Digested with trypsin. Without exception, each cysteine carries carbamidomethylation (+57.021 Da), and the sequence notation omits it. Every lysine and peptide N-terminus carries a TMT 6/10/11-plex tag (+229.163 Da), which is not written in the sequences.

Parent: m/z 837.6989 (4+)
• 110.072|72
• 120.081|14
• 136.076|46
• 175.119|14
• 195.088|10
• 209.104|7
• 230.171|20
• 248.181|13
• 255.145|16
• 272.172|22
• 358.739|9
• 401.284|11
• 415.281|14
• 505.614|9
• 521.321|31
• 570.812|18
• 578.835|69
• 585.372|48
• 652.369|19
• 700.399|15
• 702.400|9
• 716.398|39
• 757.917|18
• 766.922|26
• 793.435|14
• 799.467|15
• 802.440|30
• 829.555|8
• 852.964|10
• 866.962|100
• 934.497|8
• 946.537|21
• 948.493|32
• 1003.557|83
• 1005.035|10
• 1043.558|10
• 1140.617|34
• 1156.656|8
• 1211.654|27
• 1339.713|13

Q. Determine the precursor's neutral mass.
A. 3346.766 Da. Working: subtract the proton mass 1.00728 from the m/z, then multiply by 4.

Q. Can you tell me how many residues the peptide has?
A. The peptide is 25 residues long.

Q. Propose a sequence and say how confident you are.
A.
1. EKLPDDFQTAEYLQAHGFVDTIVPR: 98%

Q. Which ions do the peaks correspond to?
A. 175.119 (y1); 272.172 (y2); 585.372 (y5); 700.399 (y6); 799.467 (y7); 946.537 (y8); 1003.557 (y9); 1140.617 (y10); 570.812 (y10 2+); 1211.654 (y11); 1339.713 (y12); 358.739 (b2 2+); 829.555 (b3); 415.281 (b3 2+); 521.321 (b5 2+); 1156.656 (b6); 578.835 (b6 2+); 652.369 (b7 2+); 716.398 (b8 2+); 766.922 (b9 2+); 802.440 (b10 2+); 866.962 (b11 2+); 948.493 (b12 2+); 1005.035 (b13 2+); 255.145 (y2-NH3); 757.917 (b9-H2O 2+); 793.435 (b10-H2O 2+); 195.088 (int(HG)); 209.104 (int(AH)); 110.072 (imm H); 120.081 (imm F); 136.076 (imm Y); 230.171 (whole tag)